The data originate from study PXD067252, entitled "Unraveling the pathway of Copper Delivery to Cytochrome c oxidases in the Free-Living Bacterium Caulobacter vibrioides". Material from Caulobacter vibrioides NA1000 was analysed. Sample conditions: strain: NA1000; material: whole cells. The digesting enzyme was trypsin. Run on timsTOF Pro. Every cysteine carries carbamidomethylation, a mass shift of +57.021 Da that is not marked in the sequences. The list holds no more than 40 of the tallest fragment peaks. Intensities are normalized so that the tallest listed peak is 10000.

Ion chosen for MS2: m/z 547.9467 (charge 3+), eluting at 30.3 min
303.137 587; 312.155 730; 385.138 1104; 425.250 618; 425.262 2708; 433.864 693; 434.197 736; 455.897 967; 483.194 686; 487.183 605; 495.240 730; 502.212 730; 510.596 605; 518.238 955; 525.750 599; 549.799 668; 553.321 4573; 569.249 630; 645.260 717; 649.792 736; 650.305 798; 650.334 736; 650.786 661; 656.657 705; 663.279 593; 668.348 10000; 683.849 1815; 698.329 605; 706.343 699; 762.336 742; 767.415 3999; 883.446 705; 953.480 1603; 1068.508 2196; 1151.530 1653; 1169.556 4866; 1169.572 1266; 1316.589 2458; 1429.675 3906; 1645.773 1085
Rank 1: IVLM[Oxidation]TDADVDGAHIR [near certain, 99%]
Modifications: oxidation on M4 | Explained intensity: 64% | Bonds covered: 9 of 14 | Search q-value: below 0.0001
Peaks accounted for:
303.137 587 <?>; 312.155 730 <?>; 385.138 1104 <?>; 425.250 618 <?>; 425.262 2708 <y3>; 433.864 693 <?>; 434.197 736 <?>; 455.897 967 <?>; 483.194 686 <?>; 487.183 605 <?>; 495.240 730 <?>; 502.212 730 <?>; 510.596 605 <?>; 518.238 955 <?>; 525.750 599 <y10-H2O^2>; 549.799 668 <?>; 553.321 4573 <y5>; 569.249 630 <?>; 645.260 717 <?>; 649.792 736 <y12-H2O^2>; 650.305 798 <?>; 650.334 736 <y6-H2O>; 650.786 661 <?>; 656.657 705 <?>; 663.279 593 <?>; 668.348 10000 <y6>; 683.849 1815 <?>; 698.329 605 <?>; 706.343 699 <y13-H2O^2>; 762.336 742 <?>; 767.415 3999 <y7>; 883.446 705 <?>; 953.480 1603 <y9>; 1068.508 2196 <y10>; 1151.530 1653 <?>; 1169.556 4866 <y11>; 1169.572 1266 <?>; 1316.589 2458 <y12>; 1429.675 3906 <y13>; 1645.773 1085 <?>